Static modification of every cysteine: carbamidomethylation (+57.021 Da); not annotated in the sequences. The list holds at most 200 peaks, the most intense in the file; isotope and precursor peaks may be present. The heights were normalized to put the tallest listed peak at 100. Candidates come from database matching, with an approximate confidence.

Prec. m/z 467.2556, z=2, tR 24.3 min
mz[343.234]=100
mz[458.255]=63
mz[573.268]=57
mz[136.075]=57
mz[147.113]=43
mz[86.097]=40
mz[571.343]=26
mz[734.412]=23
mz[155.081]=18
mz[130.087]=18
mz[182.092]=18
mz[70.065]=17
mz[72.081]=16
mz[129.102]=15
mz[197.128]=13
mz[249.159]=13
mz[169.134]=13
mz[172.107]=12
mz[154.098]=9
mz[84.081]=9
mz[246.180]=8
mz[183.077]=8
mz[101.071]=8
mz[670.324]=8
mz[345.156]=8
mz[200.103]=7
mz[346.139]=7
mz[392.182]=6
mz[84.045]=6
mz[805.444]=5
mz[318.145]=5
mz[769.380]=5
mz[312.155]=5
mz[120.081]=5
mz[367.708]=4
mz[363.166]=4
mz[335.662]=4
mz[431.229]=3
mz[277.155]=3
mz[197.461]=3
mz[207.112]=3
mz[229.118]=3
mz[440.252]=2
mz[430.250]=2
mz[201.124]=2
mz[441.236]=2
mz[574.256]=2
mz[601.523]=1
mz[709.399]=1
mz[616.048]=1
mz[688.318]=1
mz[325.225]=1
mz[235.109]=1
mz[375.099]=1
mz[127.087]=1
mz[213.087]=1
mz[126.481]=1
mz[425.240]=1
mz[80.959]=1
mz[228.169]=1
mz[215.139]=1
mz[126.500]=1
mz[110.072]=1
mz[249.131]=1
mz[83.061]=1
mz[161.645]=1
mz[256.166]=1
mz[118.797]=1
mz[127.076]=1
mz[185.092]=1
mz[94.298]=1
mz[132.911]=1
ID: QAYIDPVK, probability 0.99
PTMs: none
Backbone bonds with an ion: 7 of 7
Source protein: STI1 domain-containing protein (SMACR_01394, A0A8S8ZUE7)
Protein's organism: Sordaria macrospora
Observed mass: 932.497 Da
Order not shown by the fragments: none
Marked peaks: 70.065 [Imm-P], 72.081 [Imm-V], 84.045 [Imm-Q-NH3], 84.081 [Imm-K-NH3], 86.097 [Imm-L/I], 101.071 [a1], 129.102 [y1-H2O], 130.087 [y1-NH3], 136.075 [Imm-Y], 147.113 [y1], 169.134 [internal-PV-CO], 172.107 [a2], 182.092 [b2-H2O], 183.077 [b2-NH3], 185.092 [internal-DP-CO], 197.128 [internal-PV], 200.103 [b2], 201.124 [internal-ID-CO], 207.112 [internal-AY-CO], 213.087 [internal-DP], 228.169 [y2-H2O], 229.118 [internal-ID], 235.109 [internal-AY], 246.180 [y2], 249.159 [internal-YI-CO], 277.155 [internal-YI], 312.155 [internal-DPV], 325.225 [y3-H2O], 343.234 [y3], 345.156 [b3-H2O], 346.139 [b3-NH3], 363.166 [b3], 367.708 [y6 2+], 392.182 [internal-YID], 425.240 [internal-IDPV], 440.252 [y4-H2O], 441.236 [y4-NH3], 458.255 [y4], 571.343 [y5], 573.268 [b5-H2O], 574.256 [b5-NH3], 670.324 [b6-H2O], 734.412 [y6], 769.380 [b7-H2O], 805.444 [y7]

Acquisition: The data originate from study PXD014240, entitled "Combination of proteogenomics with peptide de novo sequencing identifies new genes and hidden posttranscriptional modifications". The biological material was derived from Sordaria macrospora. Digestion protease: trypsin.